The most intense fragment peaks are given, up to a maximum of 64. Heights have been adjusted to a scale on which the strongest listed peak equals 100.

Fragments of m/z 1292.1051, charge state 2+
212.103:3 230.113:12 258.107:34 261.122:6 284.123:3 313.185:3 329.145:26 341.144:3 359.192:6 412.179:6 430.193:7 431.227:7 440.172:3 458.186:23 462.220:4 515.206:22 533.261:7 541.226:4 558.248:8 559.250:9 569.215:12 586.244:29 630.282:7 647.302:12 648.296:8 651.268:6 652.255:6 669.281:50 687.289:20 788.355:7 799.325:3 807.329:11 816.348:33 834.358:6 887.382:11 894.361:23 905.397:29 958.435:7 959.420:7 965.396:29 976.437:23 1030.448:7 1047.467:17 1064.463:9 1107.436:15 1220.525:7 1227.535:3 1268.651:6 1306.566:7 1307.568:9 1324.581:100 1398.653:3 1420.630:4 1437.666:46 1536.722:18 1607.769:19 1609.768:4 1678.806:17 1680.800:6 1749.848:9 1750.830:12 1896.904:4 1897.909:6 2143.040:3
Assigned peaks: y4 462.220, y5 +A 533.261, y6 +N 647.302, y7 +C[Carbamidomethyl] 807.329, y8 +S 894.361, y9 +A 965.396, y10 +V 1064.463, y11 +Y 1227.535, y12 +P 1324.581, y13 +L 1437.666, y14 +V 1536.722, y15 +A 1607.769, y16 +A 1678.806, y17 +A 1749.848, y18 +F 1896.904, b2 +[Carbamidomethyl]-AE 258.107, b3 +A 329.145, b4 +E 458.186, b5 +G 515.206, b6 +A 586.244, b7 +T 687.289, b8 +F 834.358, b9 +A 905.397, b10 +A 976.437, b11 +A 1047.467, y6-NH3 630.282, y12-H2O 1306.566, y12-NH3 1307.568, y13-NH3 1420.630, b4-H2O 440.172, b7-H2O 669.281, b8-H2O 816.348, b9-H2O 887.382, b10-H2O 958.435, a2 230.113, a4 430.193, a6 558.248, int(PY) 261.122, int(AAAV) 313.185, int(PYVA) 431.227, y18 isotope 1897.909
Top hit: [Carbamidomethyl]-AEAEGATFAAAVLPYVASC[Carbamidomethyl]NAEDAK (moderate) / AE[Carbamidomethyl]AEGATFAAAVLPYVASC[Carbamidomethyl]NAEDAK (very low)
Same sequence; the site is what is uncertain.
Neutral mass: 2582.196 Da

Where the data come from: Sample: Phaeodactylum tricornutum. Conditions of this sample: material: cells. For digestion, trypsin was used. Tandem mass spectra were obtained on Q Exactive Plus.